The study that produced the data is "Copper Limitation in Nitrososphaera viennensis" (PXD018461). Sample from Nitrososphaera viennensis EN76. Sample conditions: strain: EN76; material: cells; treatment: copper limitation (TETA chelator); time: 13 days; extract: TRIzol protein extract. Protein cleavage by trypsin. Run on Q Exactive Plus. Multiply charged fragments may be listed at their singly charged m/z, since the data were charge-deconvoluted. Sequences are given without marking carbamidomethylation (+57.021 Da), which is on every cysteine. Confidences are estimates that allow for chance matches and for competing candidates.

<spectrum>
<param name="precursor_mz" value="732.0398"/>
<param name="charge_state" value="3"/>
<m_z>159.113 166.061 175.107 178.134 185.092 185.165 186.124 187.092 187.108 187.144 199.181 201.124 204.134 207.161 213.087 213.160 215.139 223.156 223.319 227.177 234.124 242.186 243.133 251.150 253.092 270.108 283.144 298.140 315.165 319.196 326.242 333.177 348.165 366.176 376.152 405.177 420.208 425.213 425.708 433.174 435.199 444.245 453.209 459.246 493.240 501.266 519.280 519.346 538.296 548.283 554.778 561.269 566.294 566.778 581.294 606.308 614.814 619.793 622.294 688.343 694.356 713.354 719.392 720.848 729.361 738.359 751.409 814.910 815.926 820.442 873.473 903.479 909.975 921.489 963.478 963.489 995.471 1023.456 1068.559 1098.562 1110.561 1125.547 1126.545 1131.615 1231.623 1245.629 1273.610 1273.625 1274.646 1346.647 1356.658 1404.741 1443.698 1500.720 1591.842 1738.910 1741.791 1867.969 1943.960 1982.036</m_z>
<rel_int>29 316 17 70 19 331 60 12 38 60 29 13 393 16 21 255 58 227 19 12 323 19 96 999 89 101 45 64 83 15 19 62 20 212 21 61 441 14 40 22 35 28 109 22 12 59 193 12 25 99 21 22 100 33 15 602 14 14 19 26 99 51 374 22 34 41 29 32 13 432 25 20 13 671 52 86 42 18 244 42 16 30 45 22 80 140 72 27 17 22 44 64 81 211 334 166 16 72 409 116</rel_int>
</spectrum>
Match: LHDSLKGPDYFTTLSVSEGK (near certain)
PTMs: none
Monoisotopic mass: 2193.0954 Da
Precursor error: +1.0 ppm
Bond coverage: 17 of 19
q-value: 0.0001
Protein: Uncharacterized protein (NVIE_029750, A0A060HL58)
Taxon: Nitrososphaera viennensis
Precursor neutral mass: 2193.098 Da
Order taken from the database: L1-H2, G19-K20
Assignments: y2 (204.13), y3 (333.18), y4 (420.21), y5 (519.28), y6 (606.31), y7 (719.39), y8 (820.44), y9 (921.49), y10 (1068.56), y11 (1231.62), y12 (1346.65), y13 (1443.70), y14 (1500.72), y15^2 (814.91), y18 (1943.96), b2 (251.15), b3 (366.18), b4 (453.21), b5 (566.29), b7 (751.41), b9 (963.49), b10 (1126.55), b11 (1273.63), b13^2 (738.36), y2-18 (186.12), y2-17 (187.11), y3-18 (315.17), y5-18 (501.27), y9-18 (903.48), y13-18^2 (713.35), y18-18^2 (963.48), b3-18 (348.17), b4-18 (435.20), b5-18 (548.28), b10-18^2 (554.78), b12-18 (1356.66), b13-18^2 (729.36), a2 (223.16), a4 (425.21), a5 (538.30), a10 (1098.56), a11 (1245.63), int. PD-28 (185.09), int. TL-28 (187.14), int. SL (201.12), int. PD (213.09), int. TL (215.14), int. LK (242.19), int. HD (253.09), int. GPD (270.11), int. PDY (376.15), int. GPDY (433.17), int. DSLK (444.25)